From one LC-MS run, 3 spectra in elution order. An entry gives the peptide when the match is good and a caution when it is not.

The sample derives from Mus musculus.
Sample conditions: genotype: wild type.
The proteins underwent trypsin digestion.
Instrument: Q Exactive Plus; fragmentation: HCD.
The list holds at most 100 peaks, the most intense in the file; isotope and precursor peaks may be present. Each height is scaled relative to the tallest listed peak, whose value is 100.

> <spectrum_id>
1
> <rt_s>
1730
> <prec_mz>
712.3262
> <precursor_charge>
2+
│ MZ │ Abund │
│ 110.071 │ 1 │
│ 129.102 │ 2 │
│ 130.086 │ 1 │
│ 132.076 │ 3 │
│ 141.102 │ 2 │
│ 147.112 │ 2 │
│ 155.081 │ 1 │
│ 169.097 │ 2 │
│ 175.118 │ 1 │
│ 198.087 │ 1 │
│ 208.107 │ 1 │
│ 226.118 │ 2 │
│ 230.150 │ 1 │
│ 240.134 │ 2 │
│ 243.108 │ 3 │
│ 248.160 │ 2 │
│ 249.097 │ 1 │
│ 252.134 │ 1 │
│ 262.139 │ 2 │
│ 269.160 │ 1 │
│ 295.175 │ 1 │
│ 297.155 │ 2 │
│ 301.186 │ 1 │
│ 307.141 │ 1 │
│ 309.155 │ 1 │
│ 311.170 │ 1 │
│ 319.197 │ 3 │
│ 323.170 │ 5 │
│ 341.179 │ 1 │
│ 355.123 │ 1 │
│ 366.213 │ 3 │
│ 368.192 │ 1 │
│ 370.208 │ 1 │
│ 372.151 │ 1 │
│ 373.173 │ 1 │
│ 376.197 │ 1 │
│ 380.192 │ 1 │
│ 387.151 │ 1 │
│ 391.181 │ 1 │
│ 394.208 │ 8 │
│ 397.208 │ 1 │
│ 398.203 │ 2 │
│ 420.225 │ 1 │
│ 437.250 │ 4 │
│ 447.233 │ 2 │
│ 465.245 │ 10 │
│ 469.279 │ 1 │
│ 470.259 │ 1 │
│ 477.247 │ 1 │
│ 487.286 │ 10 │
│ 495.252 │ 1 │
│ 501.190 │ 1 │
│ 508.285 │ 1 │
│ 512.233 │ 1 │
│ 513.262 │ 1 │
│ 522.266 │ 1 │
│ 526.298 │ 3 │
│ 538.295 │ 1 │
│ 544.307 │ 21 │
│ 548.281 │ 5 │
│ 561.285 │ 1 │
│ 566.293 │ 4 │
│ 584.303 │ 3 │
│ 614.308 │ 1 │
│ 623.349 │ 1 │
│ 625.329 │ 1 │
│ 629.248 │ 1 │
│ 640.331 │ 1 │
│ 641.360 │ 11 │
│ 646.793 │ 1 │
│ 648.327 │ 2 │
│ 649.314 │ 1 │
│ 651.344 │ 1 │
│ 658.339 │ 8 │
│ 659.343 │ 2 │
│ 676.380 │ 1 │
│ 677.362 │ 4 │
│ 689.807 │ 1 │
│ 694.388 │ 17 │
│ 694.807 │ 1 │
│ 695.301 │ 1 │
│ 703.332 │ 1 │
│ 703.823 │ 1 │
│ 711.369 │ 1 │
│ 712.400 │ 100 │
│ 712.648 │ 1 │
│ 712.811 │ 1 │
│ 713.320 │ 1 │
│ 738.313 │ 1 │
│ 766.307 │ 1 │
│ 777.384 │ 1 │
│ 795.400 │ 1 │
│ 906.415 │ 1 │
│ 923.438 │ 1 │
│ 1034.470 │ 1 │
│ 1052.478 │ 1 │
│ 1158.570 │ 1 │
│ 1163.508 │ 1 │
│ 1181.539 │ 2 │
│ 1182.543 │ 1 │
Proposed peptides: {"[Carbamidomethyl]-GQEEQHPGLEDK": "75%"}
Interpreted peaks:
ion	m/z
y1	147.112
y2	262.139
y3	391.181
y5	561.285
y6	658.339
y7	795.400
y7++	398.203
y10	1181.539
b2	243.108
b3	372.151
b4	501.190
b5	629.248
b6	766.307
y1-H2O	129.102
y1-NH3	130.086
y3-H2O	373.173
y6-H2O	640.331
y7-H2O	777.384
y11-NH3++	646.793
b3-NH3	355.123
a6	738.313
imm H	110.071
y6 iso1	659.343
y10 iso1	1182.543

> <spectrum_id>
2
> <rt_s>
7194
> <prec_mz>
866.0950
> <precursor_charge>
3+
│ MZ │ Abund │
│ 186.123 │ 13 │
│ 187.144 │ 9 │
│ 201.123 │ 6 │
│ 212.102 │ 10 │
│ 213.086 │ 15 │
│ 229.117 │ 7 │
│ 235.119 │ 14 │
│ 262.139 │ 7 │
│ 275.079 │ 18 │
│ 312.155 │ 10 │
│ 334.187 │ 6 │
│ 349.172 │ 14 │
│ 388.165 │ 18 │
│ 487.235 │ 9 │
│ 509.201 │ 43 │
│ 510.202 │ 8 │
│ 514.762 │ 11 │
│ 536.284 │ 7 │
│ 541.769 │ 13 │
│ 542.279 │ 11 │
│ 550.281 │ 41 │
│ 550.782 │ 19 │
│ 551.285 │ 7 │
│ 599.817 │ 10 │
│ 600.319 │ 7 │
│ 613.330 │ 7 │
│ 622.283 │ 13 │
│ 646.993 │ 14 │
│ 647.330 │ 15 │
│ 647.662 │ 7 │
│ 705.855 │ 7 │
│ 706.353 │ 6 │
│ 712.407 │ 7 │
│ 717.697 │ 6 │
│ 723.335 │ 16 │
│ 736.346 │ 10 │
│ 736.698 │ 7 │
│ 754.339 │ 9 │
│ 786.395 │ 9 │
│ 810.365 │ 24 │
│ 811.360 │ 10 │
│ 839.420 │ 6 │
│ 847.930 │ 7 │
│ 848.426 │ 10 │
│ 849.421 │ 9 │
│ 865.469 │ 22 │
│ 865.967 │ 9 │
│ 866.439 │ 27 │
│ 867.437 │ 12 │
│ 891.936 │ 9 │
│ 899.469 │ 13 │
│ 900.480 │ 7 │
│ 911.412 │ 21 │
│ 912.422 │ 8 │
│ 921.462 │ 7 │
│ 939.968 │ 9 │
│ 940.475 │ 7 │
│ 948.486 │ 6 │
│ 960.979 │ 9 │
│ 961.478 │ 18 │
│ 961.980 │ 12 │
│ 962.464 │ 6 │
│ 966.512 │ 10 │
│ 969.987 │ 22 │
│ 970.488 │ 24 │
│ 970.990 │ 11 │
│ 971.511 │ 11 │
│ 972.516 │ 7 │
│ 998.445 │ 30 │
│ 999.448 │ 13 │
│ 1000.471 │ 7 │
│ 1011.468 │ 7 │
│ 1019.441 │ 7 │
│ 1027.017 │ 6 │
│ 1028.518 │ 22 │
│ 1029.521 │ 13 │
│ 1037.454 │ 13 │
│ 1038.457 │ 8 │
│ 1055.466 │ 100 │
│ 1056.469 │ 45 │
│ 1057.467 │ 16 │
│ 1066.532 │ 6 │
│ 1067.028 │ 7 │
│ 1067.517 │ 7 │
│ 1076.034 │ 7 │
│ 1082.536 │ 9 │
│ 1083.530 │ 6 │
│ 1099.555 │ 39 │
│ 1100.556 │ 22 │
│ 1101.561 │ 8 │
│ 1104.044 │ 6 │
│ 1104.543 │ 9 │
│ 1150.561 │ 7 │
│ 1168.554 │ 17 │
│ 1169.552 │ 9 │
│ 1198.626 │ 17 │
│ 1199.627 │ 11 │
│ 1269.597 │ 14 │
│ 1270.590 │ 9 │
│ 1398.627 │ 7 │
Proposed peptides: {"NC[Carbamidomethyl]LVK[Carbamidomethyl]NLEAVETLGSTSTIC[Carbamidomethyl]SDK": "70%"}
Interpreted peaks:
ion	m/z
y2	262.139
y3	349.172
y4	509.201
y5	622.283
y6	723.335
y7	810.365
y8	911.412
y9	998.445
y10	1055.466
y11	1168.554
y12	1269.597
y13	1398.627
b2	275.079
b3	388.165
b4	487.235
b6	786.395
b7	899.469
b8	1028.518
b8++	514.762
b9	1099.555
b9++	550.281
b10	1198.626
b10++	599.817
y10-H2O	1037.454
b9-NH3	1082.536
b9-NH3++	541.769
b12-H2O++	705.855
internal-VE-CO	201.123
internal-VE	229.117
y4 iso1	510.202
b9++ iso1	550.782
b9++ iso2	551.285
b10++ iso1	600.319
b12-H2O++ iso1	706.353
b7 iso1	900.480
y8 iso1	912.422
y9 iso1	999.448
b8 iso1	1029.521
y10-H2O iso1	1038.457
y10 iso1	1056.469
y10 iso2	1057.467
b9-NH3 iso1	1083.530
b9 iso1	1100.556
b9 iso2	1101.561
y11 iso1	1169.552
b10 iso1	1199.627
y12 iso1	1270.590

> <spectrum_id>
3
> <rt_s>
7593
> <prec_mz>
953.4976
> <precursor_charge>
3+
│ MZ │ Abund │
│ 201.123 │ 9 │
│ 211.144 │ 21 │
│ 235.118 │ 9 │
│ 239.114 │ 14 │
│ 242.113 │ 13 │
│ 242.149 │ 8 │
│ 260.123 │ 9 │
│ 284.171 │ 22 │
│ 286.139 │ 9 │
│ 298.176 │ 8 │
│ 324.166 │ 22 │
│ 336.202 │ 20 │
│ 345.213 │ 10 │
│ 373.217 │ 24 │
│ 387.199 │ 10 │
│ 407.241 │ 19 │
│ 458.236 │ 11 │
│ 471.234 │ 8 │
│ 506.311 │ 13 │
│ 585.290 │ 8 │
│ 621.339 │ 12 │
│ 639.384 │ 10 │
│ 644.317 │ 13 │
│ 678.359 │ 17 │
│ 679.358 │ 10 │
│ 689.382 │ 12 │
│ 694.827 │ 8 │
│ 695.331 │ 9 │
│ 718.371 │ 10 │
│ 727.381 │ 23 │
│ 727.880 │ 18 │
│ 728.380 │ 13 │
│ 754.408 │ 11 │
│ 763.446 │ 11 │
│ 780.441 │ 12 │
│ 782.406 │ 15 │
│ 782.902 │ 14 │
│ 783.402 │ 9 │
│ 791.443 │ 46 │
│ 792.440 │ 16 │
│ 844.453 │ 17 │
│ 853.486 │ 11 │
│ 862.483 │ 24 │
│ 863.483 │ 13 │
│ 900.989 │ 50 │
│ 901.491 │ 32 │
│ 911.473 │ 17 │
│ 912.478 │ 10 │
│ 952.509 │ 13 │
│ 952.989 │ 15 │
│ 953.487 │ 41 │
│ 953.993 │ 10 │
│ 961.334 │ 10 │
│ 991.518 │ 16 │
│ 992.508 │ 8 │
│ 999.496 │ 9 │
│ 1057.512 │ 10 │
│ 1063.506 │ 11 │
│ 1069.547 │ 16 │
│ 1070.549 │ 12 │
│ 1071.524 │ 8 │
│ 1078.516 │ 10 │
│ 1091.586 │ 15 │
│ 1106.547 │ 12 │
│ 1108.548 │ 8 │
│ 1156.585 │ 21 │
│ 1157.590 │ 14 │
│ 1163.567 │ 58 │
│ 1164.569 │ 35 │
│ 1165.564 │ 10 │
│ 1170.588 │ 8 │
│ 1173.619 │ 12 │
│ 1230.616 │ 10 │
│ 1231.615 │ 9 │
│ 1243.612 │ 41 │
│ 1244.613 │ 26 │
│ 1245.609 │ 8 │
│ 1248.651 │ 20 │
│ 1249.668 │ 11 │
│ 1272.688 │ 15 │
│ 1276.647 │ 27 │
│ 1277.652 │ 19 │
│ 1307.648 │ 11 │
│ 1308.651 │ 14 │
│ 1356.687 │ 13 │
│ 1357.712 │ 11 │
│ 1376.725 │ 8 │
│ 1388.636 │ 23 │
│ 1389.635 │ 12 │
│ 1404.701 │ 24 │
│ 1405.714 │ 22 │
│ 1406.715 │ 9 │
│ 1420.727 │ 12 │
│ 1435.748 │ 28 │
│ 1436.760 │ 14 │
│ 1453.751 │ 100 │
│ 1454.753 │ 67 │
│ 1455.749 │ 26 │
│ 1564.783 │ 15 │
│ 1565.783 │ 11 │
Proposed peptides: {"VVHAVDGIAEN[Deamidated]GIQPLSSSEVDELIHK picked at isotope +1": "90%"}
PTMs: deamidation on N11
Formula: C124H201N33O44
From protein: Paralemmin-1 (Palm, Q9Z0P4)
Taxon: Mus musculus
Interpreted peaks:
ion	m/z
y2	284.171
y5	639.384
y6	754.408
y7	853.486
y9	1069.547
y10	1156.585
y11	1243.612
y12	1356.687
y13	1453.751
y13++	727.381
b3	336.202
b4	407.241
b5	506.311
b6	621.339
b7	678.359
b8	791.443
b9	862.483
b10	991.518
b11	1106.547
b12	1163.567
b13	1276.647
b14	1404.701
y13-H2O	1435.748
y13-H2O++	718.371
y14-NH3	1564.783
y14-H2O++	782.406
b9-H2O	844.453
a8	763.446
a13	1248.651
a14	1376.725
internal-LS	201.123
internal-PL	211.144
internal-IQ	242.149
internal-AVD	286.139
internal-PLS	298.176
b7 iso1	679.358
y13++ iso1	727.880
y13++ iso2	728.380
y14-H2O++ iso1	782.902
y14-H2O++ iso2	783.402
b8 iso1	792.440
b9 iso1	863.483
y9 iso1	1070.549
y10 iso1	1157.590
b12 iso1	1164.569
b12 iso2	1165.564
y11 iso1	1244.613
y11 iso2	1245.609
b13 iso1	1277.652
b14 iso1	1405.714
b14 iso2	1406.715
y13-H2O iso1	1436.760
y13 iso1	1454.753
y13 iso2	1455.749
y14-NH3 iso1	1565.783